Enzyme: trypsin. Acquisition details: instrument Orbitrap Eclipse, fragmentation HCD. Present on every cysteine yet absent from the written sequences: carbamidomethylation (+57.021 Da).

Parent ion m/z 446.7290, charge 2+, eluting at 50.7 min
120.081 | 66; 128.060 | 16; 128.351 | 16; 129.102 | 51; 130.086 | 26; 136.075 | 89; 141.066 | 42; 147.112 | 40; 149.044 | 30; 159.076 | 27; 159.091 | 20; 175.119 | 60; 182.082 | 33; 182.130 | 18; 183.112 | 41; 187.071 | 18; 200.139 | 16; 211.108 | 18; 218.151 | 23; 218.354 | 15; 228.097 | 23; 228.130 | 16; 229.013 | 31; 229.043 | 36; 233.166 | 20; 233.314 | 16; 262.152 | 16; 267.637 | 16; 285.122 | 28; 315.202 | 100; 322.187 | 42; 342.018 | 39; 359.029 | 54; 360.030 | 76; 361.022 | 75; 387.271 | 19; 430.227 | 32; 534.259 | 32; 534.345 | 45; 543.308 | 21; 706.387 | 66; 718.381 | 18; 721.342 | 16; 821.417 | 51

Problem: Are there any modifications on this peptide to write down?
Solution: No, there is none to report.

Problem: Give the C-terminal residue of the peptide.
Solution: Arginine, R.

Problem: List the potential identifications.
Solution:
1) ADGDFLVR (very high, 98%)

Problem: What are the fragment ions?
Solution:
immonium F	120.081
y6	706.387
y1	175.119
y7	821.417
y4	534.345
a2	159.076
y3	387.271
b2	187.071